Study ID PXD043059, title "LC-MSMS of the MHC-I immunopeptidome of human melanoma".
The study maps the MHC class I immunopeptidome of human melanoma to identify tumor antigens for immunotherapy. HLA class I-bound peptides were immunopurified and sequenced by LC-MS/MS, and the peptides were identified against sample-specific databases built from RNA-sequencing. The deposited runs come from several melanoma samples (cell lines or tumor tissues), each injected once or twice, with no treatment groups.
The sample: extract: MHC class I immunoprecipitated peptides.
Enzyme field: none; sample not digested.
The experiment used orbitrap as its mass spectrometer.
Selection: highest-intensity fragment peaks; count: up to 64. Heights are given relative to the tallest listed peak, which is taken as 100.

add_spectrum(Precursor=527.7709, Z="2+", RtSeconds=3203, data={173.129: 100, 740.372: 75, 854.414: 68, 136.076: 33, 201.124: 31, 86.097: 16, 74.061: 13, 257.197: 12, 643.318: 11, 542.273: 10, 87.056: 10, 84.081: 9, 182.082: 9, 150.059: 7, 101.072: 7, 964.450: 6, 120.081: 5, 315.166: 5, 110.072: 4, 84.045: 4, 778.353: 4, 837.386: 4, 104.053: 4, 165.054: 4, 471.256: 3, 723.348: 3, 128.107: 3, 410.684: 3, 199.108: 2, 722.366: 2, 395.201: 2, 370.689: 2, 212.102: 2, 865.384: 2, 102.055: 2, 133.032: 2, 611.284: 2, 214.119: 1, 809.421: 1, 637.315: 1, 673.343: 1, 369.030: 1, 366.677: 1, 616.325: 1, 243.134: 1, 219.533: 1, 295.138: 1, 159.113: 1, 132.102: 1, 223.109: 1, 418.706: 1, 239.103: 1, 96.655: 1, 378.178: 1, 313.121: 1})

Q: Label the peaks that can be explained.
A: 182.082 -> y1 +Y; 239.103 -> y2 +G; 395.201 -> y3 +R; 542.273 -> y4 +F; 643.318 -> y5 +T; 740.372 -> y6 +P; 370.689 -> y6^2; 854.414 -> y7 +N; 201.124 -> b2 +TV; 315.166 -> b3 +N; 378.178 -> y3-NH3; 722.366 -> y6-H2O; 723.348 -> y6-NH3; 837.386 -> y7-NH3; 418.706 -> y7-H2O^2; 74.061 -> a1; 173.129 -> a2; 199.108 -> internal PT; 212.102 -> internal NP; 214.119 -> internal VN; 87.056 -> imm(N); 120.081 -> imm(F); 136.076 -> imm(Y)

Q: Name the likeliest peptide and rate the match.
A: TVNPTFRGY (0.99)

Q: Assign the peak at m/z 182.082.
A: The ion at m/z 182.082 is y1, corresponding to the last residue (Y), charge 1+.

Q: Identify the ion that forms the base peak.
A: m/z 173.129 is labelled a2, which refers to the first 2 residues (TV), charge 1+, minus CO.